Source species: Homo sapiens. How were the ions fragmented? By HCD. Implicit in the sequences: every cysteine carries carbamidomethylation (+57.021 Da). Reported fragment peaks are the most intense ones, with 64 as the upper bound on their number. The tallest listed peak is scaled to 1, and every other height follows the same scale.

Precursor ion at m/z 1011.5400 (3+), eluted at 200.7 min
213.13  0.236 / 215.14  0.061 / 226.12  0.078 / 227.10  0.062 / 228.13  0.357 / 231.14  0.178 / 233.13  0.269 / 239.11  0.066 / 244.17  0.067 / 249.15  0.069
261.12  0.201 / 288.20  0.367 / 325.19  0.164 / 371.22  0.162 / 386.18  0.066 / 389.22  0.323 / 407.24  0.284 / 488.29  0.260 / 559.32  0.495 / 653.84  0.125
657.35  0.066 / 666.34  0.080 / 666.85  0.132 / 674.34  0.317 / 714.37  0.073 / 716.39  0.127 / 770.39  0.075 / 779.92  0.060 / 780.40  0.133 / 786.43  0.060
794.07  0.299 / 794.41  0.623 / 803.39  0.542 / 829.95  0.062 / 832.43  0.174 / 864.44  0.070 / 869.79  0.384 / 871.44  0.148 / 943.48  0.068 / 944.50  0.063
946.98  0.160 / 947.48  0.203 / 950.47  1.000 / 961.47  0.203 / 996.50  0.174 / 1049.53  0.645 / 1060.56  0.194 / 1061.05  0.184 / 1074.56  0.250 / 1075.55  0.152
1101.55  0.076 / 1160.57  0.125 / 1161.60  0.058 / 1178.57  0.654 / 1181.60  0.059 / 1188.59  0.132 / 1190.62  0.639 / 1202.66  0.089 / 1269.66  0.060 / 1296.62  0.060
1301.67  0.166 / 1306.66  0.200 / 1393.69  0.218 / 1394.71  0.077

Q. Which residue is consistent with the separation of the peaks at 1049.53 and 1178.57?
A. A difference of 129.04 is observed; it matches glutamate (E), residue mass 129.04.

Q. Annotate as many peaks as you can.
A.
288.20	y(2)+
488.29	y(4)+
559.32	y(5)+
674.34	y(6)+
803.39	y(7)+
950.47	y(8)+
1049.53	y(9)+
1178.57	y(10)+
1306.66	y(11)+
653.84	y(11)++
832.43	y(14)++
946.98	y(16)++
996.50	y(17)++
1060.56	y(18)++
1190.62	y(20)++
1160.57	y(10)-H2O+
1181.60	y(20)-H2O++
1394.71	y(24)-H2O++
228.13	internal-NL
233.13	internal-PY-CO
261.12	internal-PY
325.19	internal-NLP
389.22	internal-PYK
947.48	y(16)++ M+1

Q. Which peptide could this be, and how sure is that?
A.
1) LLAKNLPYKVTQDELKEVFEDAAEIR	0.90

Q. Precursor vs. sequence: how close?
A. Calculated m/z 1011.5483 implies an error of -8.2 ppm.

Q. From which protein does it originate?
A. Nucleolin (NCL, P19338), residues 395 to 420.

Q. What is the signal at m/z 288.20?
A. m/z 288.20: y(2)+, the last 2 residues (IR), charge 1+.

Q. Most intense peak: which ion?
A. You are looking at y(8)+ at m/z 950.47, which corresponds to the last 8 residues (FEDAAEIR), charge 1+.